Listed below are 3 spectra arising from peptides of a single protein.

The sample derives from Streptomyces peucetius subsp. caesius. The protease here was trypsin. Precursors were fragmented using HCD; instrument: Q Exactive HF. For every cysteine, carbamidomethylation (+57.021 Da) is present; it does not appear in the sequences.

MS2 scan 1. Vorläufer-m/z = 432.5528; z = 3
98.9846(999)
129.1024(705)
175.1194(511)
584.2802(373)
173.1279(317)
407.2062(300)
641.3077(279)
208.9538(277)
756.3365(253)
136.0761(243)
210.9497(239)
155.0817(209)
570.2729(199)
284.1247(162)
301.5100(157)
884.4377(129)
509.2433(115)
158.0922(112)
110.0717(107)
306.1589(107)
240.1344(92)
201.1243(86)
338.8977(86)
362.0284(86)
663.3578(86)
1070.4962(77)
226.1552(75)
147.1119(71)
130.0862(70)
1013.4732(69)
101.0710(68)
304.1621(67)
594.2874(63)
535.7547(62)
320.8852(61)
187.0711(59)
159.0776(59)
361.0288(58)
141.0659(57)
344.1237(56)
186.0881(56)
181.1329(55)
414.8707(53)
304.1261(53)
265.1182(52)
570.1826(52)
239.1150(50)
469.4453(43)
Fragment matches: 175.1194 [y1 +R], 306.1589 [y2 +M], 407.2062 [y3 +T], 570.2729 [y4 +Y], 641.3077 [y5 +A], 756.3365 [y6 +D], 884.4377 [y7 +K], 1013.4732 [y8 +E], 1070.4962 [y9 +G], 535.7547 [y9 2+], 584.2802 [y10 2+ +P], 226.1552 [b2 +KP], 158.0922 [y1-NH3], 284.1247 [int. PGE], 136.0761 [Y immonium]
Call: KPGEKDAYTMR, firm, 99%

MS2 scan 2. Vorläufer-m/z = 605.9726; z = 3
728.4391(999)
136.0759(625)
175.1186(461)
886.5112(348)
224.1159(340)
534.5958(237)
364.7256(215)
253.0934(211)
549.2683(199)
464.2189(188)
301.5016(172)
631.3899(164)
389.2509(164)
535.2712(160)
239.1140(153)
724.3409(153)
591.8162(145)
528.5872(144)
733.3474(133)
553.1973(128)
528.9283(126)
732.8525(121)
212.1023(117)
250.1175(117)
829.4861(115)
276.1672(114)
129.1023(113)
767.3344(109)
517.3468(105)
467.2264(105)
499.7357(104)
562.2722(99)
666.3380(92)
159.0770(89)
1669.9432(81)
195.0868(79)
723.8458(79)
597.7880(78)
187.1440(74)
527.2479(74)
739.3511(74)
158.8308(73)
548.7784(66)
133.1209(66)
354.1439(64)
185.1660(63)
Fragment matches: 175.1186 [y1 +R], 276.1672 [y2 +T], 389.2509 [y3 +L], 517.3468 [y4 +K], 631.3899 [y5 +N], 728.4391 [y6 +P], 364.7256 [y6 2+], 829.4861 [y7 +T], 886.5112 [y8 +G], 732.8525 [y13 2+], 534.5958 [y14 3+ +H], 467.2264 [b4], 767.3344 [b7 +ADN], 666.3380 [y12-H2O 2+], 723.8458 [y13-H2O 2+], 724.3409 [y13-NH3 2+], 187.1440 [a2], 159.0770 [int. GT], 212.1023 [int. PN], 239.1140 [int. TH], 253.0934 [int. HD], 354.1439 [int. THD], 136.0759 [Y immonium], 733.3474 [y13 2+ isotope]
Call: ITHDADNYGTPNKLTR, firm, 99%

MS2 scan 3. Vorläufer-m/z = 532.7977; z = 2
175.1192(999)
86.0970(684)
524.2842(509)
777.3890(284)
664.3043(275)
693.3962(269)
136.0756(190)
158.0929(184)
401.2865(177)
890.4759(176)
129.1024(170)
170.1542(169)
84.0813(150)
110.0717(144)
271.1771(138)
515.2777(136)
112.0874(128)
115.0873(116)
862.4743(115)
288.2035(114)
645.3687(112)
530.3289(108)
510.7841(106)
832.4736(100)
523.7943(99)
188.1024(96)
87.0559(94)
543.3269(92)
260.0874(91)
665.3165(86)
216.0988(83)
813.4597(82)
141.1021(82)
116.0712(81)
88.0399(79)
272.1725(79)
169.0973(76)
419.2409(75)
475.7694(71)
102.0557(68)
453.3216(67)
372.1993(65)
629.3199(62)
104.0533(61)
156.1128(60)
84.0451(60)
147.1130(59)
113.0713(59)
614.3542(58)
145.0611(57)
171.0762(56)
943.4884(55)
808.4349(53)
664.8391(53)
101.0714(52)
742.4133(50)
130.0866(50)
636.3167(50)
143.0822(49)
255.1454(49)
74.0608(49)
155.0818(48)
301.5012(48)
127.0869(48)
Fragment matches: 175.1192 [y1 +R], 288.2035 [y2 +I], 401.2865 [y3 +I], 530.3289 [y4 +E], 693.3962 [y5 +Y], 475.7694 [y7 2+ +TR], 216.0988 [b2 +NT], 372.1993 [b3 +R], 664.3043 [b5 +YE], 777.3890 [b6 +I], 890.4759 [b7 +I], 158.0929 [y1-NH3], 271.1771 [y2-NH3], 832.4736 [y6-NH3], 87.0559 [a1], 188.1024 [a2], 862.4743 [a7], 523.7943 [prec-H2O 2+], 524.2842 [prec-NH3 2+], 74.0608 [T immonium], 84.0451 [E-H2O immonium], 86.0970 [L/I immonium], 102.0557 [E immonium], 112.0874 [R-NH3 immonium], 136.0756 [Y immonium]
Call: NTRYEIIR, firm, 99%

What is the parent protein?
Aminodeoxyfutalosine synthase (mqnE, A0ABY6I9M1).

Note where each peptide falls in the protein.
KPGEKDAYTMR (78-88), ITHDADNYGTPNKLTR (329-344), NTRYEIIR (362-369).

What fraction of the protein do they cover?
Of 387 residues, they cover 35 (9%).